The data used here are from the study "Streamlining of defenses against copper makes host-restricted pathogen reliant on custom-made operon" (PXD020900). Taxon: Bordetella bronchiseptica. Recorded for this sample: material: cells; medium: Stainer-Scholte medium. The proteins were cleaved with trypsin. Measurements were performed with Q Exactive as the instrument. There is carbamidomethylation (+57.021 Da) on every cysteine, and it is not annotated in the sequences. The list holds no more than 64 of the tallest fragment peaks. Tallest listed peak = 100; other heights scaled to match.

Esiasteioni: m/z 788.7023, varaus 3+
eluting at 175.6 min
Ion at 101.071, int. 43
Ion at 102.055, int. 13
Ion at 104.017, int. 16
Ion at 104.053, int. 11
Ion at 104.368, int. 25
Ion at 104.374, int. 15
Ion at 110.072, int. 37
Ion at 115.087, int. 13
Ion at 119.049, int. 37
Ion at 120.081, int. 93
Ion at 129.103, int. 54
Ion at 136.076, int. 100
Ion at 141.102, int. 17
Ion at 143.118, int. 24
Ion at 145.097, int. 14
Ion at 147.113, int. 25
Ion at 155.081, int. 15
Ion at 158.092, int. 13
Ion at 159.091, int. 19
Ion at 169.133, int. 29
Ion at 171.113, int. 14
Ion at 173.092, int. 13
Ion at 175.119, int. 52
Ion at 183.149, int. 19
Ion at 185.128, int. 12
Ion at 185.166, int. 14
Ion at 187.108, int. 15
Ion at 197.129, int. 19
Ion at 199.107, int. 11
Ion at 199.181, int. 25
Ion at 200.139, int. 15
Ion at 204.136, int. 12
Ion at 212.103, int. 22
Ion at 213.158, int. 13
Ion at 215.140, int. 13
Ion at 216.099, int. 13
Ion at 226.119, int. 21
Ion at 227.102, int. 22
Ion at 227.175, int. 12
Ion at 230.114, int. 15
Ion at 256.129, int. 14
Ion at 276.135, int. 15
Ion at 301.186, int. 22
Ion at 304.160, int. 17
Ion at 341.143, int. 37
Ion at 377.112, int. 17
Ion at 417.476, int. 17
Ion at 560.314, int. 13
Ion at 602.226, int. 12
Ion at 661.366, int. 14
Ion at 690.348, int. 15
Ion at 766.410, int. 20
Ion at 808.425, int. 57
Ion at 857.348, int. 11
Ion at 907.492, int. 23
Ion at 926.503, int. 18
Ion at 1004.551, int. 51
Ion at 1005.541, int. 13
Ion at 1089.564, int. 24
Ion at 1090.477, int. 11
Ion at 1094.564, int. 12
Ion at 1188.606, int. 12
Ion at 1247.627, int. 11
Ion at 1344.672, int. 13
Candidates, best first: no confident match
Precursor neutral mass: 2363.085 Da